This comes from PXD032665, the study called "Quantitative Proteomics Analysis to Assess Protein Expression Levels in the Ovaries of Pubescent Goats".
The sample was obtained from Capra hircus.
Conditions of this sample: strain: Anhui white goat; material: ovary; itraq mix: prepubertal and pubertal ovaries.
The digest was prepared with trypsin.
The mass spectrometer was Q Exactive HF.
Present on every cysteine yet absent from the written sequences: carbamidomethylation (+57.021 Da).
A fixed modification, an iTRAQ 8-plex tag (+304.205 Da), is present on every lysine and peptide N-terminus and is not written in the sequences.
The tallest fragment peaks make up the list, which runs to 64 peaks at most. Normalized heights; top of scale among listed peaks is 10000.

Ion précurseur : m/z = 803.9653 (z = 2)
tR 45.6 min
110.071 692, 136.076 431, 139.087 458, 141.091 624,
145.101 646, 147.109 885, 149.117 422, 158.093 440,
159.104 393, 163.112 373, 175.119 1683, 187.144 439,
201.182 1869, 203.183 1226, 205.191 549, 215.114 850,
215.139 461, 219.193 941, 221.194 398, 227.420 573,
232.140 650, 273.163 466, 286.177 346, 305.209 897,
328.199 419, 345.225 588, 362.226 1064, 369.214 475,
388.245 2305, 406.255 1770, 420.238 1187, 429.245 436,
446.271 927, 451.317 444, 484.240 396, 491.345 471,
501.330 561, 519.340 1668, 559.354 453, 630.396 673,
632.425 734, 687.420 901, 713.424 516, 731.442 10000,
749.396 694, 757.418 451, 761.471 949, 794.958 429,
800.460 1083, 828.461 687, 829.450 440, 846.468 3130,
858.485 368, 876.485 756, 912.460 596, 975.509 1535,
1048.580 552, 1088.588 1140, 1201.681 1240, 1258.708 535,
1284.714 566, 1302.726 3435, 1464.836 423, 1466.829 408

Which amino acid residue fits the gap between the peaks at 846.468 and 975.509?
A residue mass of 129.043, that of glutamate (E), matches the observed gap of 129.041.

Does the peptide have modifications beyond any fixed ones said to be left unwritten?
Yes. To be listed: deamidation on N5.

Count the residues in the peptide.
Length: 12 residues.

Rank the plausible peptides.
1. TLLEN(deam)TAITIGR [99%]

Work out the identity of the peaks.
158.09 is y1-17, 175.12 is y1, 187.14 is int. IT-28, 215.11 is y2-17, 215.14 is int. IT, 232.14 is y2, 286.18 is int. TAI, 328.20 is y3-17, 345.23 is y3, 406.26 is b1, 429.25 is y4-17, 446.27 is y4, 491.35 is a2, 501.33 is b2-18, 519.34 is b2, 559.35 is y5, 630.40 is y6, 632.43 is b3, 713.42 is y7-18, 731.44 is y7, 761.47 is b4, 794.96 is p-18^2+, 828.46 is y8-18, 829.45 is y8-17, 846.47 is y8, 858.49 is b5-18, 876.49 is b5, 975.51 is y9, 1048.58 is b7, 1088.59 is y10, 1201.68 is y11

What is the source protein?
Importin N-terminal domain-containing protein (A0A8C2Y4I3), residues 815 to 826; the same sequence is also encoded elsewhere (other genes: 6).